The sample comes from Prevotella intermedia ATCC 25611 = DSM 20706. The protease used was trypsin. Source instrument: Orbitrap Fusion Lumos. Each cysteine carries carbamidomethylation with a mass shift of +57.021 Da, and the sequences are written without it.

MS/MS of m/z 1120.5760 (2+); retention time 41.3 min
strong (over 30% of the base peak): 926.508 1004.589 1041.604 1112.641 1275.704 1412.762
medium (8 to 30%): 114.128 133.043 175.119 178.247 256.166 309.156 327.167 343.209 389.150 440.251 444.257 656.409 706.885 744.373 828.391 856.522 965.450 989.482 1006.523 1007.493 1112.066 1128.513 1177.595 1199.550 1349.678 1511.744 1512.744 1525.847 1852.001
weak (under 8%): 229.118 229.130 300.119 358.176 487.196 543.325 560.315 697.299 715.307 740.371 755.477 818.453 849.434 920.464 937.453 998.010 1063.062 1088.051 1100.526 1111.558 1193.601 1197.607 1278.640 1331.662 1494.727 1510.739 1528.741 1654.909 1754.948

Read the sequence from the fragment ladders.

Precursor: m/z 1120.5760; charge: 2+; neutral mass: 2239.137 Da.

The y-ion series, read from the C-terminus, with a start of 19.018 (water plus a proton):
y1 175.119: +156.101 = R
y3 343.209: +168.090 = a gap that fits A + P (order open)
y4 444.257: +101.048 = T
y5 543.325: +99.068 = V
y6 656.409: +113.084 = L/I
y7 755.477: +99.068 = V
y8 856.522: +101.045 = T
y10 1041.604: +185.082 = a gap that fits A + N, or G + Q (order open)
y11 1112.641: +71.037 = A
y12 1275.704: +163.063 = Y
y13 1412.762: +137.058 = H
y14 1525.847: +113.085 = L/I
y16 1754.948: +229.101 = a gap that fits Q + T (order open)
y17 1852.001: +97.053 = P
The last y ion falls 388.14 short of MH+, which corresponds to a gap (residues unknown)

b series, read from the N-terminus, starting from a proton (1.007):
b2 229.118: +228.111 = a gap that fits D + L/I, or E + V, or M + P (order open)
b3 389.150: +160.032 = C(+57.02)
b(n) 715.307: +326.157 = a gap (residues unknown)
b(n) 828.391: +113.084 = L/I
b(n) 965.450: +137.059 = H
b(n) 1128.513: +163.063 = Y
b(n) 1199.550: +71.037 = A

From these steps alone: <gap 228.111>CP<gap 229.101>LHYA<gap 185.082>TVLVT<gap 168.090>R. L stands for leucine or isoleucine, which have the same mass.

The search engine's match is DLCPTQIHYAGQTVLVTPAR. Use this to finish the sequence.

DL weighs 228.111, for the gap of 228.111.
TQ weighs 229.106, for the gap of 229.101.
GQ weighs 185.080, for the gap of 185.082.
PA weighs 168.090, for the gap of 168.090.
The whole peptide comes to 2239.142 Da, against 2239.137 measured.

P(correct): 99%
Fragment matches: 175.12 is y1, 343.21 is y3, 444.26 is y4, 543.33 is y5, 656.41 is y6, 755.48 is y7, 856.52 is y8, 1041.60 is y10, 1112.64 is y11, 1275.70 is y12, 1412.76 is y13, 706.89 is y13²⁺, 1525.85 is y14, 1754.95 is y16, 1852.00 is y17, 926.51 is y17²⁺, 1006.52 is y18²⁺, 1063.06 is y19²⁺, 229.12 is b2, 389.15 is b3, 715.31 is b6, 828.39 is b7, 965.45 is b8, 1128.51 is b9, 1199.55 is b10, 998.01 is b18²⁺, 229.13 is y2-NH3, 818.45 is y15-H2O²⁺, 697.30 is b6-H2O, 989.48 is b18-NH3²⁺, 937.45 is a8, 1112.07 is prec-NH3²⁺, 309.16 is internal-PTQ-H2O, 327.17 is internal-PTQ, 440.25 is internal-PTQI, 487.20 is internal-CPTQ, 740.37 is internal-PTQIHY, 133.04 is immonium C(cam)